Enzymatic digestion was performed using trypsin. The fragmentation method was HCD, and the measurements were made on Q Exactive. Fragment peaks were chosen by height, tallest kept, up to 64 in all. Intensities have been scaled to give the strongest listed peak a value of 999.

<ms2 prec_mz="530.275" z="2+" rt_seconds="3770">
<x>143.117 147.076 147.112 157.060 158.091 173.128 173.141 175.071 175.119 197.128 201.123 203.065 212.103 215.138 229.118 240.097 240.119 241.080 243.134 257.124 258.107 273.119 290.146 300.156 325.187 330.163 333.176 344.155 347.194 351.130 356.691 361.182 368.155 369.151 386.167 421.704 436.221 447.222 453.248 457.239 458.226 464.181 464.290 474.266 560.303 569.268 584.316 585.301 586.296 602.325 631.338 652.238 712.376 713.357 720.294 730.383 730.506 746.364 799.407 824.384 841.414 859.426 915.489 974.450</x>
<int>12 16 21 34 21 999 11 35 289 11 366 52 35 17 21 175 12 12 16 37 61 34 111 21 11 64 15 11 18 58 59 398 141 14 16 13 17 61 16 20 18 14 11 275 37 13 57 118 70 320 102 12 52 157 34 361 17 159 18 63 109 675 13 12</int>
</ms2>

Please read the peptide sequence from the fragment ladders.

Since the precursor at m/z 530.275 has charge 2+, its neutral mass is 1058.535 Da.

The y series goes from the C-terminus, and its starting value is water plus a proton (19.018):
y1 175.119: +156.101 = R
y2 290.146: +115.027 = D
y3 361.182: +71.036 = A
y4 474.266: +113.084 = L/I
y5 602.325: +128.059 = Q
y6 730.383: +128.058 = Q
y7 859.426: +129.043 = E
Gap from the last y ion to MH+: 200.12 = a gap that could be L/I + S, or T + V

b ladder, read from the N-terminal end, beginning with a proton (1.007):
b2 201.123: +200.116 = a gap that could be L/I + S, or T + V
b3 330.163: +129.040 = E
b4 458.226: +128.063 = Q

Putting the steps together: [200.116 Da]EQQLADR. This is not a full sequence. I and L are not distinguished.

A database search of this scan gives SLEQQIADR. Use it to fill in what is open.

The gap of 200.116 is SL, calculated 200.116.
Whole peptide: calculated 1058.536 Da, measured 1058.535.

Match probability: 0.99
Ions assigned: 173.13 a(2); 859.43 y(7); 361.18 y(3); 201.12 b(2); 730.38 y(6); 602.33 y(5); 175.12 y(1); 474.27 y(4); 240.10 internal-EQ-H2O; 713.36 y(6)-NH3; 368.16 internal-EQQ-H2O; 585.30 y(5)-NH3; 290.15 y(2); 841.41 y(7)-H2O; 330.16 b(3); 258.11 internal-EQ; 356.69 y(6)-H2O^2; 584.32 y(5)-H2O; 712.38 y(6)-H2O; 257.12 internal-QQ; 273.12 y(2)-NH3; 158.09 y(1)-NH3; 300.16 internal-IAD; 457.24 y(4)-NH3; 458.23 b(4); 215.14 internal-LE-CO; 243.13 internal-LE; 386.17 internal-EQQ; 421.70 y(7)-NH3^2; 344.16 y(3)-NH3